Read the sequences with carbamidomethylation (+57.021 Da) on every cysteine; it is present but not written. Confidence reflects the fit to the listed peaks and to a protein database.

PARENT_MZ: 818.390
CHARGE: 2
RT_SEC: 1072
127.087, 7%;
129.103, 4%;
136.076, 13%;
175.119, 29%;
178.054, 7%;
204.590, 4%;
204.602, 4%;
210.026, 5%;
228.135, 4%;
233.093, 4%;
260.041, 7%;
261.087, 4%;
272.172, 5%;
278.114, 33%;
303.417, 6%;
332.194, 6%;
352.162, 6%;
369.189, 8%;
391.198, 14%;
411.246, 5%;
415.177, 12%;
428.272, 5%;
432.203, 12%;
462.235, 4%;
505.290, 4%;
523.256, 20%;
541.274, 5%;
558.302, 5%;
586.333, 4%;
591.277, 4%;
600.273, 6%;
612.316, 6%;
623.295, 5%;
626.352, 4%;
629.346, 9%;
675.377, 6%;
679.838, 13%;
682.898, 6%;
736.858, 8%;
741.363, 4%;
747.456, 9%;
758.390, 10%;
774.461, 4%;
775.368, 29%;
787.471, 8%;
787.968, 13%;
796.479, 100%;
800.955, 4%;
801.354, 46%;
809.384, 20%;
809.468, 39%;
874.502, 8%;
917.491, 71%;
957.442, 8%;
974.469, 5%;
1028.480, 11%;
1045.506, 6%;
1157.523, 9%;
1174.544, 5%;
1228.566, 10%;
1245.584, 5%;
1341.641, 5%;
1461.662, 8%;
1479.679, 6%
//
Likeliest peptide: YNLAEASEESNPRR
How sure: high, 99%
Other contenders: none
Modified residues: none
Intensity explained: 37%
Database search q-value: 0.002
Protein: Uncharacterized protein (NITINOP_1075, A0A0S4KWQ4)
Location: 337-350
Taxon: Candidatus Nitrospira
Residues whose order the peaks leave open: S7-E8, S10-N11, P12-R13
Fragment assignments: imm Y (136.076), y1 (175.119), b2-NH3 (261.087), b2 (278.114), b3 (391.198), y3-NH3 (411.246), y3 (428.272), b4 (462.235), y9 2+ (523.256), b5 (591.277), y5-NH3 (612.316), y11 2+ (623.295), y5 (629.346), y12 2+ (679.838), y13 2+ (736.858), y6-NH3 (741.363), y6 (758.390), p-H2O 2+ (809.384), y8-NH3 (957.442), y8 (974.469), y9-NH3 (1028.480), y9 (1045.506), y10-NH3 (1157.523), y10 (1174.544), y11-NH3 (1228.566), y11 (1245.584), y12-NH3 (1341.641), b13 (1461.662)

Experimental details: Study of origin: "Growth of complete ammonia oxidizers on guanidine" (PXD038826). Biological source: Candidatus Nitrospira inopinata. The protein sample was treated with trypsin for digestion. Instrument: Q Exactive HF; fragmentation: HCD.